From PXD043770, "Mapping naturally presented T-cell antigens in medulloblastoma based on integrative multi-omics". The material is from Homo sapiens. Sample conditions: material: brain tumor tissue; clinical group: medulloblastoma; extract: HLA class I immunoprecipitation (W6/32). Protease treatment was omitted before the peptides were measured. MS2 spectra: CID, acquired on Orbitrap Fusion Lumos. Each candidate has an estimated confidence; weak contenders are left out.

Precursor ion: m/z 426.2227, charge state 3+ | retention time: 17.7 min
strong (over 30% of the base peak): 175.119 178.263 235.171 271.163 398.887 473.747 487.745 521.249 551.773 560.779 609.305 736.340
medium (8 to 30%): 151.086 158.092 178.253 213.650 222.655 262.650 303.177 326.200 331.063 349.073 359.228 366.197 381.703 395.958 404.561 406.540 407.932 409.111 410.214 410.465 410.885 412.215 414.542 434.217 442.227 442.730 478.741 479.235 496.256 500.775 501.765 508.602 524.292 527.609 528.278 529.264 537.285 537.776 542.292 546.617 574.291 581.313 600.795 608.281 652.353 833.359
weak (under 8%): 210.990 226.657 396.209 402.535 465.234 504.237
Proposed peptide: RLRDGASSMQR
Estimated probability: 99%
Precursor mass error: -0.3 ppm | Cleavages seen: 9 of 10 | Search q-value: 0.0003 | Source protein: RIPOR family member 3 (RIPOR3, Q96MK2) | Location: 151-161 | Protein's organism: Homo sapiens | Neutral mass: 1275.646 Da | Residues whose order the peaks leave open: G5-A6
Labelled peaks: 175.12: y_1 | 303.18: y_2 | 434.22: y_3 | 521.25: y_4 | 608.28: y_5 | 736.34: y_7 | 504.24: y_9^2 | 560.78: y_10^2 | 213.65: b_3^2 | 271.16: b_4^2 | 487.75: b_9^2 | 551.77: b_10^2 | 158.09: y_1-NH3 | 833.36: y_8-H2O | 524.29: b_4-NH3 | 262.65: b_4-NH3^2 | 581.31: b_5-NH3 | 652.35: b_6-NH3 | 478.74: b_9-H2O^2 | 479.24: b_9-NH3^2